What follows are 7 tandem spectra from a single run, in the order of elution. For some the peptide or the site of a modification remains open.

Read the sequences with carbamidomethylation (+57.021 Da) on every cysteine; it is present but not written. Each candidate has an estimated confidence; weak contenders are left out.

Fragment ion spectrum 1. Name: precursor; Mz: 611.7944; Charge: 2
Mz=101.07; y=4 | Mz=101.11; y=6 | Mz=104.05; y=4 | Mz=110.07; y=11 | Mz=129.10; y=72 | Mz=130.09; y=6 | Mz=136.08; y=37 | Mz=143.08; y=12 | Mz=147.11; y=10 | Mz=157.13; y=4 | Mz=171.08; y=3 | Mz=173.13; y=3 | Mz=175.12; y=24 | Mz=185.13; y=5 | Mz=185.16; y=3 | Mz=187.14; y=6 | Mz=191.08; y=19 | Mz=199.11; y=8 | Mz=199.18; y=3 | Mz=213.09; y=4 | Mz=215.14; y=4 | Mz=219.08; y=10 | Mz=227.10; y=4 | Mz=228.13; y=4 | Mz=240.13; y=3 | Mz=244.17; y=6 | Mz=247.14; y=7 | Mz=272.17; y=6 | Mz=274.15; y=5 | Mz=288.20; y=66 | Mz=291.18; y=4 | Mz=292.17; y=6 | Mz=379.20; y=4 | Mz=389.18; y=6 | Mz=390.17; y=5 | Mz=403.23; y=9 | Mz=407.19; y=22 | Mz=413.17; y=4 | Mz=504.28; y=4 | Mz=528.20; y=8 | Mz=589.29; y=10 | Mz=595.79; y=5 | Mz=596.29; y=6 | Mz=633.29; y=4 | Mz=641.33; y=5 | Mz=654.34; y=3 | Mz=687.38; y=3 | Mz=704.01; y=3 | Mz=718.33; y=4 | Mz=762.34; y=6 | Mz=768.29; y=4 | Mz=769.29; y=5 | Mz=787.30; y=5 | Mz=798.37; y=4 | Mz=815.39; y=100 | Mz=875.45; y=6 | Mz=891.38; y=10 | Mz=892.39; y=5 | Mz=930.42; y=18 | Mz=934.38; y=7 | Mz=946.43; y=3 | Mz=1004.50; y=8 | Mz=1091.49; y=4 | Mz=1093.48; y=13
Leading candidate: SMESTWEKPK
Confidence: 90%
Chemical formula: C53H83N13O18S; Theoretical neutral mass: 1221.5700 Da; Matched intensity: 22%
Ions assigned: 101.11 is immonium K, 104.05 is immonium M, 129.10 is y(1)-H2O, 130.09 is y(1)-NH3, 147.11 is y(1), 191.08 is a(2), 219.08 is b(2), 244.17 is y(2), 687.38 is y(5), 875.45 is y(7), 1004.50 is y(8)

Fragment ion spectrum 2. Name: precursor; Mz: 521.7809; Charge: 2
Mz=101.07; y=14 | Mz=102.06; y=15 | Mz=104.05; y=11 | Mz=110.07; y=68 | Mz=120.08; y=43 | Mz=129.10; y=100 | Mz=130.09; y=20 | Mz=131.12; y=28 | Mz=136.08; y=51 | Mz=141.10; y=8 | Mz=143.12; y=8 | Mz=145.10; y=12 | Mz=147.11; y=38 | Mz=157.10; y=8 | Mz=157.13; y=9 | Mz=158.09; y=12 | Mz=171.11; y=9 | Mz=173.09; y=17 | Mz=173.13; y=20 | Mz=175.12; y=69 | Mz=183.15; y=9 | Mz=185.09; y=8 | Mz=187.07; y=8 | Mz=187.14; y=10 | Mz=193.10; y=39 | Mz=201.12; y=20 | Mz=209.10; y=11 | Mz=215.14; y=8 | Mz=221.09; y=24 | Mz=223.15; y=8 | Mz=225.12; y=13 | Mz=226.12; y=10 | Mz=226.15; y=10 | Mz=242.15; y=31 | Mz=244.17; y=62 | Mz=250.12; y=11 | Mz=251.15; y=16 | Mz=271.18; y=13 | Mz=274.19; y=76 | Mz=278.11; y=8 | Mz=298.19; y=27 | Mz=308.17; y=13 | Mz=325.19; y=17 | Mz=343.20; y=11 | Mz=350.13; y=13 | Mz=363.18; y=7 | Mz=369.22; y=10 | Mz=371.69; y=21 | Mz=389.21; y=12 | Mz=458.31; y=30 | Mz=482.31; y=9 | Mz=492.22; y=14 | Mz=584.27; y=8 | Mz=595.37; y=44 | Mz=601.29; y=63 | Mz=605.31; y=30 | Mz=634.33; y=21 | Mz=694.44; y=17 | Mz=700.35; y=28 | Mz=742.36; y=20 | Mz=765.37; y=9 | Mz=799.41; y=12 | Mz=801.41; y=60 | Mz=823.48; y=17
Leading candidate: LQTVPDDVR
Confidence: 99%
Chemical formula: C44H75N13O16; Theoretical neutral mass: 1041.5455 Da; Matched intensity: 26%
Ions assigned: 101.07 is immonium Q, 158.09 is y(1)-NH3, 175.12 is y(1), 225.12 is b(2)-NH3, 242.15 is b(2), 274.19 is y(2), 325.19 is b(3)-H2O, 343.20 is b(3), 389.21 is y(3), 584.27 is y(5)-NH3, 601.29 is y(5), 801.41 is y(7)

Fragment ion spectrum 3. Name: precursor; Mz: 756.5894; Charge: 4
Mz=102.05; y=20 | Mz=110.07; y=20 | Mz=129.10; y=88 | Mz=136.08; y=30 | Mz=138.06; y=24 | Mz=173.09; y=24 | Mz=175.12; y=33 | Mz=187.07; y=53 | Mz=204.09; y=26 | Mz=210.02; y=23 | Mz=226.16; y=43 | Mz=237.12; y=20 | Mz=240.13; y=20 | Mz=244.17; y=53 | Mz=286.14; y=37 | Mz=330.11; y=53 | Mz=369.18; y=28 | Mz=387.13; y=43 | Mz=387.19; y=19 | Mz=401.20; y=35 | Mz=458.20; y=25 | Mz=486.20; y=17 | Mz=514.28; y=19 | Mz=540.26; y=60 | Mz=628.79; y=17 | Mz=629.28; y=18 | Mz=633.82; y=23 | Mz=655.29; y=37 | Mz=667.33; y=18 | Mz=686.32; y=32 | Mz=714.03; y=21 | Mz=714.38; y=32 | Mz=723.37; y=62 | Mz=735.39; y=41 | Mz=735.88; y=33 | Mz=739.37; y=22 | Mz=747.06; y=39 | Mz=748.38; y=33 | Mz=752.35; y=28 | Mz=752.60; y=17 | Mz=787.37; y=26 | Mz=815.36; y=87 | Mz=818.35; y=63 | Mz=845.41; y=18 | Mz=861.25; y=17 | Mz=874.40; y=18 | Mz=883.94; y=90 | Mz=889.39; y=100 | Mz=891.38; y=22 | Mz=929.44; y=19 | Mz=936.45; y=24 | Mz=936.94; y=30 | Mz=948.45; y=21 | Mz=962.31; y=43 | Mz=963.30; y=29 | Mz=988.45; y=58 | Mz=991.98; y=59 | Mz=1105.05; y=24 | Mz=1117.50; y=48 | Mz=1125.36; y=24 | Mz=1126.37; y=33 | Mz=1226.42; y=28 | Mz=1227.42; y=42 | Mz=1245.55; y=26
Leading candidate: EAM(ox)GVVQHHDGVSGTEKQEVAYDYAMR
Confidence: 90%
Chemical formula: C127H195N37O45S2; Theoretical neutral mass: 3022.3549 Da; Matched intensity: 29%
Ions assigned: 102.05 is a(1), 110.07 is immonium H, 136.08 is immonium Y, 173.09 is a(2), 175.12 is y(1), 330.11 is b(3)-H2O, 387.13 is b(4)-H2O, 486.20 is b(5)-H2O, 540.26 is y(4), 655.29 is y(5), 818.35 is y(6), 874.40 is y(15)^2+, 889.39 is y(7), 988.45 is y(8), 1117.50 is y(9), 1245.55 is y(10)

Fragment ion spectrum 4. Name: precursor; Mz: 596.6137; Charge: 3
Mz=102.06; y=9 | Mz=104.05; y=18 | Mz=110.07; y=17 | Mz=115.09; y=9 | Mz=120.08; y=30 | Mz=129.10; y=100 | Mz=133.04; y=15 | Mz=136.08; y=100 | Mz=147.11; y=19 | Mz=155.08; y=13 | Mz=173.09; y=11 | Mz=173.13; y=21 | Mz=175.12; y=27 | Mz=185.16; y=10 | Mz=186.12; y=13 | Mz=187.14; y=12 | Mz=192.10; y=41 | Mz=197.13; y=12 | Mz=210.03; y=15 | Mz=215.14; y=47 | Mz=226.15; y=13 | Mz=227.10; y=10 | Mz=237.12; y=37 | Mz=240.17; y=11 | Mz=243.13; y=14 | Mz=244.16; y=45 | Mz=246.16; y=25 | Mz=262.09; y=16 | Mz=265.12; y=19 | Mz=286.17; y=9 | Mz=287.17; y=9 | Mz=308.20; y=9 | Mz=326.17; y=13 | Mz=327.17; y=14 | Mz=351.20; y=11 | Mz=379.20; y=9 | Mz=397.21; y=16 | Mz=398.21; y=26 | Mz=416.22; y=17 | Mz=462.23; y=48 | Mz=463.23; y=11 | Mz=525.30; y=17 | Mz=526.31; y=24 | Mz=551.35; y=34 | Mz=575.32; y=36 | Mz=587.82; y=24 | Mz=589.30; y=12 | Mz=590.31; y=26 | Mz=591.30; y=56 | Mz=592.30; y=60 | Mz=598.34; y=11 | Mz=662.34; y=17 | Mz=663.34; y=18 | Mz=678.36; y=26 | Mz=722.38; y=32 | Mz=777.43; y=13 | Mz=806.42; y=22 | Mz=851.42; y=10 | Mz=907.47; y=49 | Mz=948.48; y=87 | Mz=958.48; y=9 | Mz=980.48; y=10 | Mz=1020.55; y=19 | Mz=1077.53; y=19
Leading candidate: YTCTGKEPEFLSEAR
Confidence: 99%
Chemical formula: C77H118N20O27S; Theoretical neutral mass: 1786.8196 Da; Matched intensity: 33%
Ions assigned: 102.06 is immonium E, 120.08 is immonium F, 133.04 is immonium C(cam), 136.08 is immonium Y, 175.12 is y(1), 237.12 is a(2), 246.16 is y(2), 265.12 is b(2), 287.17 is int. TGK, 416.22 is int. TGKE, 462.23 is y(4), 575.32 is y(5), 722.38 is y(6), 851.42 is y(7), 948.48 is y(8), 1077.53 is y(9)

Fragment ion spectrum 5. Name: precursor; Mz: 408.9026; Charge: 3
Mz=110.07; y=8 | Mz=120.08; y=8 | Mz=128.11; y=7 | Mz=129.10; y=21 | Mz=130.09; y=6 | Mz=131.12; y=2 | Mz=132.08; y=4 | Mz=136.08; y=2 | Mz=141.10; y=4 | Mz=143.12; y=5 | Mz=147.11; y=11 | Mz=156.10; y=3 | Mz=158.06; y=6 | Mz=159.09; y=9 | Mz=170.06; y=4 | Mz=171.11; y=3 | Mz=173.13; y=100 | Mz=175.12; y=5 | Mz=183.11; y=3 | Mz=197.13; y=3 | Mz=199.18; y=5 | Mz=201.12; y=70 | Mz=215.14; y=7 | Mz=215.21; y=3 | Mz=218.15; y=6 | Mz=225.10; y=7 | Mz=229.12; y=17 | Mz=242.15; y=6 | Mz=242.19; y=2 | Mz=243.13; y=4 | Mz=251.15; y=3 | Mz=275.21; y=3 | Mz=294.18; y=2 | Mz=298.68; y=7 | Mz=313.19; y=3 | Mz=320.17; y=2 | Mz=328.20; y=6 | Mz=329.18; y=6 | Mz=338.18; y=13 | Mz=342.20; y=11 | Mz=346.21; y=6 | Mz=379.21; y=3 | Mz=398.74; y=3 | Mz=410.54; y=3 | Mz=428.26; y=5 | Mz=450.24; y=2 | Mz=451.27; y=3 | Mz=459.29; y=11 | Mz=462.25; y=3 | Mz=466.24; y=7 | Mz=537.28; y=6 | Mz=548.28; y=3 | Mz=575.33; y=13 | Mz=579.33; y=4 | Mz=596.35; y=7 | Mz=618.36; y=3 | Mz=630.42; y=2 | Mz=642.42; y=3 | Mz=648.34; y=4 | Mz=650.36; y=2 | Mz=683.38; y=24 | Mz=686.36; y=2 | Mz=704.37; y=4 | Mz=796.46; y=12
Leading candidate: SLDIISHLQAK
Confidence: 99%
Chemical formula: C54H93N15O17; Theoretical neutral mass: 1223.6874 Da; Matched intensity: 72%
Ions assigned: 110.07 is immonium H, 129.10 is y(1)-H2O, 130.09 is y(1)-NH3, 147.11 is y(1), 173.13 is a(2), 183.11 is b(2)-H2O, 201.12 is b(2), 218.15 is y(2), 225.10 is int. SH, 229.12 is int. LD, 242.15 is int. LQ, 251.15 is int. HL, 298.68 is y(5)^2+, 313.19 is int. LQA, 320.17 is int. ISH-H2O, 328.20 is y(3)-H2O, 329.18 is y(3)-NH3, 338.18 is int. ISH, 342.20 is y(6)^2+, 346.21 is y(3), 398.74 is y(7)^2+, 450.24 is int. HLQA, 451.27 is int. IISH, 459.29 is y(4), 466.24 is int. SHLQ, 579.33 is y(5)-NH3, 596.35 is y(5), 683.38 is y(6), 796.46 is y(7)

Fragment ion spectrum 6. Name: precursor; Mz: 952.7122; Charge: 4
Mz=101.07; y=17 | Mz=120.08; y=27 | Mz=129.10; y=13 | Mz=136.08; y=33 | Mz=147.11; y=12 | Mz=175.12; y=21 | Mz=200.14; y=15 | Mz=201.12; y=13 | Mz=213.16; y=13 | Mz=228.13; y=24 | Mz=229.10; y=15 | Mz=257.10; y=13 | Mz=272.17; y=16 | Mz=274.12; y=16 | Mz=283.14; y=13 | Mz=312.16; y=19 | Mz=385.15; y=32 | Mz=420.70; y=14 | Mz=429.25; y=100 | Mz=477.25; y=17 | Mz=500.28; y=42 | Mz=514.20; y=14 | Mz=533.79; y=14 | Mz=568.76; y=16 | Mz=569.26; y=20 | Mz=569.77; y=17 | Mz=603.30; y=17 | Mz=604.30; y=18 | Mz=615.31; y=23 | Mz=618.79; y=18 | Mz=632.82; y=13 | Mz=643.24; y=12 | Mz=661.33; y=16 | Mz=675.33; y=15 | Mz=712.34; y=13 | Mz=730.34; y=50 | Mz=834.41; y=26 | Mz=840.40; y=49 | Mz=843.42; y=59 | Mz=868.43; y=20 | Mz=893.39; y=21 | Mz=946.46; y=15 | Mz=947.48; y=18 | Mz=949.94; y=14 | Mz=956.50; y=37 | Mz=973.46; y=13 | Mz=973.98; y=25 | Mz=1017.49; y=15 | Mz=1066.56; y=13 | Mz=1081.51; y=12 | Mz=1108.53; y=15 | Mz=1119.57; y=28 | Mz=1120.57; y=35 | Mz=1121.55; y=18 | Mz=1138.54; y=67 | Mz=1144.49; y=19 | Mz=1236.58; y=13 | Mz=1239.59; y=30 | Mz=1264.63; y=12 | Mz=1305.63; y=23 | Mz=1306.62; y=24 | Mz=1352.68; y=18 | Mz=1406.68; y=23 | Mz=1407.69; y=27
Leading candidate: VGHFAEAQILESLGVDMVDESEVLTPADETNHINK
Confidence: 90%
Chemical formula: C164H259N43O59S; Theoretical neutral mass: 3806.8309 Da; Matched intensity: 27%
Ions assigned: 101.07 is immonium Q, 120.08 is immonium F, 129.10 is a(2), 147.11 is y(1), 312.16 is b(6)-H2O^2+, 420.70 is b(8)^2+, 477.25 is b(9)^2+, 533.79 is b(10)^2+, 569.77 is y(10)^2+, 632.82 is b(12)-H2O^2+, 712.34 is b(7), 834.41 is y(15)^2+, 840.40 is b(8), 1066.56 is b(10), 1138.54 is y(10), 1239.59 is y(11), 1264.63 is b(12)-H2O, 1352.68 is y(12)

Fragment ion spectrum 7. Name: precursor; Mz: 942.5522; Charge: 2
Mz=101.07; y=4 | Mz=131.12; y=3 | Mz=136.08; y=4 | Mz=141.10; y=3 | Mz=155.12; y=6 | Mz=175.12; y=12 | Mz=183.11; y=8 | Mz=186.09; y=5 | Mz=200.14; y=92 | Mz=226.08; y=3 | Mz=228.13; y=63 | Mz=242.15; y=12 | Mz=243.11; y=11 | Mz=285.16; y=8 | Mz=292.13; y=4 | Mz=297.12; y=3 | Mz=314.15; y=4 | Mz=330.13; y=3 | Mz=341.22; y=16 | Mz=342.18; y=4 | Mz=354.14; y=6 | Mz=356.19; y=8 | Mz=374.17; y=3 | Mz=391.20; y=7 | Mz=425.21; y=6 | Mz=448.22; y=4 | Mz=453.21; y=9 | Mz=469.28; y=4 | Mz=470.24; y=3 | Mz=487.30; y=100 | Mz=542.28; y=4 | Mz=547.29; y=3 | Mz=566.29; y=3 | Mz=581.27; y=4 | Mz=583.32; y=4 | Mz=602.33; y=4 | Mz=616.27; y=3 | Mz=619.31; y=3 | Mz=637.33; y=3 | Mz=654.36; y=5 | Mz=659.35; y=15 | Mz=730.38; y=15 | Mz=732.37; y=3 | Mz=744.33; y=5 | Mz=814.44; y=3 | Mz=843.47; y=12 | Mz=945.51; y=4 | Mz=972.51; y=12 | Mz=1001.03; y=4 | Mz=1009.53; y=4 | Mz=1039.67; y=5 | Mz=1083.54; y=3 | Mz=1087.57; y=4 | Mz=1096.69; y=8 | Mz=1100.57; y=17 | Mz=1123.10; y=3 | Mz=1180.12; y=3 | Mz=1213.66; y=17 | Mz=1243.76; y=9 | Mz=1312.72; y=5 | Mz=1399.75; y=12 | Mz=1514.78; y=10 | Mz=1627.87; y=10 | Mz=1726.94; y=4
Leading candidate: VVAEEIFGPVLVVLPFR
Confidence: 80%
Not ruled out: none of these, 20%
Ions assigned: 175.12 is y(1), 1039.67 is y(9), 1096.69 is y(10), 1243.76 is y(11)
Apparently also in the isolation window: NIIQNAGVQYVLDSVIQELAGDPSKR (3+), giving 228.13 is b(2), 341.22 is b(3), 469.28 is b(4), 487.30 is y(4), 583.32 is b(5), 602.33 is y(5), 654.36 is b(6), 659.35 is y(6), 730.38 is y(7), 843.47 is y(8), 972.51 is y(9), 1100.57 is y(10), 1213.66 is y(11), 1312.72 is y(12), 1399.75 is y(13), 1514.78 is y(14), 1627.87 is y(15), 1726.94 is y(16)

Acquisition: Sample species: Dreissena rostriformis bugensis. Quagga mussels (Dreissena bugensis) were exposed for nine days to microplastic particles of polyamide, polyethylene terephthalate, polystyrene or polylactic acid, or to ground mussel shell as a natural particle control. Behaviour, antioxidant enzyme activity and the digestive gland proteome were compared between exposure groups. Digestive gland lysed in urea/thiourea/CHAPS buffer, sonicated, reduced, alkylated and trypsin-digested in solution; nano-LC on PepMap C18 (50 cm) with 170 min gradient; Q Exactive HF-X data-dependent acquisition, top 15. Recorded for this sample: material: digestive gland. The peptides result from digestion with trypsin. For these measurements the instrument was Q Exactive HF-X.